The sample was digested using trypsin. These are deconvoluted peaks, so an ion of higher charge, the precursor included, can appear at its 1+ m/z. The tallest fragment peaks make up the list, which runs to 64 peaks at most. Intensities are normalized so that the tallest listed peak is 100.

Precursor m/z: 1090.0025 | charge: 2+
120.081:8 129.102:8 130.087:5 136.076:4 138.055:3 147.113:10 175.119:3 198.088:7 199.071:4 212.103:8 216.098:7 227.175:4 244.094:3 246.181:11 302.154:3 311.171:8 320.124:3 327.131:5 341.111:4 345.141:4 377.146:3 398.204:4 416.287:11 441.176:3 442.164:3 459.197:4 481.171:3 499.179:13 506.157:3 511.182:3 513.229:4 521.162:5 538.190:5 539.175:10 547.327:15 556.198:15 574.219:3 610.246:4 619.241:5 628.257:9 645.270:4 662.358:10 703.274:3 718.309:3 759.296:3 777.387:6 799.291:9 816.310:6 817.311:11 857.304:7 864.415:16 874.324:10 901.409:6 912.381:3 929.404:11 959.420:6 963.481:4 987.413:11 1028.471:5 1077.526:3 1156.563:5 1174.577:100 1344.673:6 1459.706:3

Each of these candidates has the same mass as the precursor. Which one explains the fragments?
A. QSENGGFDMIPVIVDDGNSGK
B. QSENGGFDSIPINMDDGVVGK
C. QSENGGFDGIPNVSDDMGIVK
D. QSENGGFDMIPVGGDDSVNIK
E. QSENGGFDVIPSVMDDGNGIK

Choice C (QSENGGFDGIPNVSDDMGIVK). Matches among the b and y ions: 5 for A, 5 for B, 14 for C, 5 for D and 5 for E.

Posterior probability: 0.99
Annotation: 1174.577 -> y11 | 864.415 -> y8 | 547.327 -> y5 | 556.198 -> b6-NH3 | 499.179 -> b5-NH3 | 416.287 -> y4 | 246.181 -> y2 | 987.413 -> b10-H2O | 817.311 -> b8-H2O | 662.358 -> y6 | 147.113 -> y1 | 628.257 -> int. PNVSDD | 311.171 -> int. PNV | 212.103 -> int. PN | 120.081 -> F immonium | 129.102 -> y1-H2O | 198.088 -> b2-H2O | 216.098 -> b2 | 777.387 -> y7 | 1344.673 -> y13 | 1156.563 -> y11-H2O | 130.087 -> y1-NH3 | 327.131 -> b3-H2O | 963.481 -> y9 | 513.229 -> int. PNVSD | 199.071 -> b2-NH3 | 345.141 -> b3 | 398.204 -> int. PNVS | 1077.526 -> y10 | 320.124 -> int. GFD | 441.176 -> b4-H2O | 377.146 -> int. GGFD | 703.274 -> b7-NH3 | 1459.706 -> y14 | 302.154 -> int. MGI | 244.094 -> int. EN